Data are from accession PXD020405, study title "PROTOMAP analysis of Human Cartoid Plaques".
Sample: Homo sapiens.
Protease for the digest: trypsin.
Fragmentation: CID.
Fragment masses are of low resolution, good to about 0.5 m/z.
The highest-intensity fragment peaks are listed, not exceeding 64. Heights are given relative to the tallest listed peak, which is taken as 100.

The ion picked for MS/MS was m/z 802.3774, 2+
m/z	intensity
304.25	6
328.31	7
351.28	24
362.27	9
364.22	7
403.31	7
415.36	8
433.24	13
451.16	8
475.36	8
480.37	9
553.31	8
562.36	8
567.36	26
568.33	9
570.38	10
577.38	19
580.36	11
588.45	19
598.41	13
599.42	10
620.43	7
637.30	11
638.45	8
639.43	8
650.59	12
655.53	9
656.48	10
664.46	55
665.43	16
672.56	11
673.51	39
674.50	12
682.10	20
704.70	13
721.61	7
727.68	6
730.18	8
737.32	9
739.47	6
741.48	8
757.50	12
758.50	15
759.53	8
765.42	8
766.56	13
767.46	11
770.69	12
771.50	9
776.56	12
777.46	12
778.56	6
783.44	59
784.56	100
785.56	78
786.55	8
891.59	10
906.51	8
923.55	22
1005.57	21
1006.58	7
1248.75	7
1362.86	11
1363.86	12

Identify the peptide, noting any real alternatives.
LQNNENNISC[Propionamide]VER, 90%

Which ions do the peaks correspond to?
304.25 [y2+], 328.31 [a3+], 403.31 [y3+], 577.38 [y4+], 664.46 [y5+], 665.43 [y5+ M+1], 682.10 [y11++], 891.59 [y7+], 923.55 [b8-NH3+], 1005.57 [y8+], 1006.58 [y8+ M+1], 1248.75 [y10+], 1362.86 [y11+], 1363.86 [y11+ M+1]

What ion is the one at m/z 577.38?
It is y4+ at m/z 577.38: the last 4 residues (CVER), charge 1+.

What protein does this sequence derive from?
Complement factor H-related protein 1 (CFHR1, Q03591), residues 120 to 132; it is shared, with other genes numbering 1.